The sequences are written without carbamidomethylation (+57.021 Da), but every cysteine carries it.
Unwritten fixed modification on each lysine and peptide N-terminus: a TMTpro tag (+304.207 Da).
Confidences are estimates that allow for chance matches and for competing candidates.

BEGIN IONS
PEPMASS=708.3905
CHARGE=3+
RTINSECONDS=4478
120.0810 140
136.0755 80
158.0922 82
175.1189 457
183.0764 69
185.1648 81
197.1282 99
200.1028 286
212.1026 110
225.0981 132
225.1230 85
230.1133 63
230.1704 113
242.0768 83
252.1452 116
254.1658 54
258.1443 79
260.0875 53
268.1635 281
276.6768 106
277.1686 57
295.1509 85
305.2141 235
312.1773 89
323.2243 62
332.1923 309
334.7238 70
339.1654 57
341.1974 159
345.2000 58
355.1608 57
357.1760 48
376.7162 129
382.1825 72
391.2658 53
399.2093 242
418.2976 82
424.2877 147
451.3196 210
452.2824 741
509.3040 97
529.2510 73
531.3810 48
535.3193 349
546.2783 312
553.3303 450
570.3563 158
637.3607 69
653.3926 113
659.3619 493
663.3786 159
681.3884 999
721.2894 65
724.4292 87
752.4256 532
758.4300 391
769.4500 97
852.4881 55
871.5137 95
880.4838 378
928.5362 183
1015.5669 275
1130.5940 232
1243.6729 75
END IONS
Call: FTQAQLDSGLVLFSHR (confidence 0.99)
Modified residues: only the fixed ones
Elemental formula: C90[13C]7H152N24[15N]2O27
Calculated mass: 2122.1496 Da
Error: +0.0 ppm
Explained intensity: 74%
Protein: Chondroitin sulfate proteoglycan 4 (Cspg4, Q00657)
Measured neutral mass: 2122.150 Da
Order not shown by the fragments: none
Explained peaks:
ion	m/z
Imm-F	120.0810
y1-NH3	158.0922
y1	175.1189
internal QA	200.1028
internal TQ-H2O	212.1026
internal SH	225.0981
internal TQ	230.1133
internal DSG-H2O	242.0768
internal SGL	258.1443
internal DSG	260.0875
y2-NH3	295.1509
cleaved tag	305.2141
y2	312.1773
internal QLD	357.1760
y3-NH3	382.1825
y3	399.2093
a1	424.2877
b1	452.2824
y4-NH3	529.2510
b2-H2O	535.3193
y4	546.2783
b2	553.3303
a3	653.3926
y5	659.3619
b3-H2O	663.3786
b3	681.3884
a4	724.4292
b4	752.4256
y6	758.4300
a5	852.4881
y7	871.5137
b5	880.4838
y8	928.5362
y9	1015.5669
y10	1130.5940
y11	1243.6729

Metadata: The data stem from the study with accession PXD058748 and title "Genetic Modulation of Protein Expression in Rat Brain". Species of origin: Rattus norvegicus. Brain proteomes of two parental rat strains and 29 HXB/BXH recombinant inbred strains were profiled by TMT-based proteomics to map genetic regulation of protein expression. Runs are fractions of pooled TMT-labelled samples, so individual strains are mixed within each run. Protein digestion was performed with trypsin. The spectra come from Orbitrap Fusion, and fragmentation was by HCD.